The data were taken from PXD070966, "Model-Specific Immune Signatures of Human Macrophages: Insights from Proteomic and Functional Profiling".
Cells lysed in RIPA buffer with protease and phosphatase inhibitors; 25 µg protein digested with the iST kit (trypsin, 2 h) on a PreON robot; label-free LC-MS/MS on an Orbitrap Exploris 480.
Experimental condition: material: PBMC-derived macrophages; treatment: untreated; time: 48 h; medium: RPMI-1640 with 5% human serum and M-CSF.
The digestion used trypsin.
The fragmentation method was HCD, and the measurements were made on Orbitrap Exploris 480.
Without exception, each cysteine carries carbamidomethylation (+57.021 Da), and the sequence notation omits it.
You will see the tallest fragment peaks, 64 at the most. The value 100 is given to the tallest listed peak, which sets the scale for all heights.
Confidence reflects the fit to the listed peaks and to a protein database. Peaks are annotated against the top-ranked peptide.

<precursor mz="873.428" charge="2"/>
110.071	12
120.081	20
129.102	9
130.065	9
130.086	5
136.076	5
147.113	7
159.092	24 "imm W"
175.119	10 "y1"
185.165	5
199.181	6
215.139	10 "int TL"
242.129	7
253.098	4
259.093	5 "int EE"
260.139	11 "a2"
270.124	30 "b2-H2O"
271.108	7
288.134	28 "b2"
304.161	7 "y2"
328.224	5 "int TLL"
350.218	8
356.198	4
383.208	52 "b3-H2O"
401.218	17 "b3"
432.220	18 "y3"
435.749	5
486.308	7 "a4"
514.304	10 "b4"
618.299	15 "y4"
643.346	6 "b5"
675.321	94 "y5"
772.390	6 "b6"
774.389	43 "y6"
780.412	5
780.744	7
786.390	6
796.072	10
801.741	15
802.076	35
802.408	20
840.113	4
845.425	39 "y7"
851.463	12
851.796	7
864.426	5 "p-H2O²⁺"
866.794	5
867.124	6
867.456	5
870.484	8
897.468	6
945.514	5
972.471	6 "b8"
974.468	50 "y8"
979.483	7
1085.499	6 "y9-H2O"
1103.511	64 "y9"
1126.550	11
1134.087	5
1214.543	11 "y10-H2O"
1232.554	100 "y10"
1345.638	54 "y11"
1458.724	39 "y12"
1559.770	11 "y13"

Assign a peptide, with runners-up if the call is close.
WTLLEEEAVGWQER, 0.99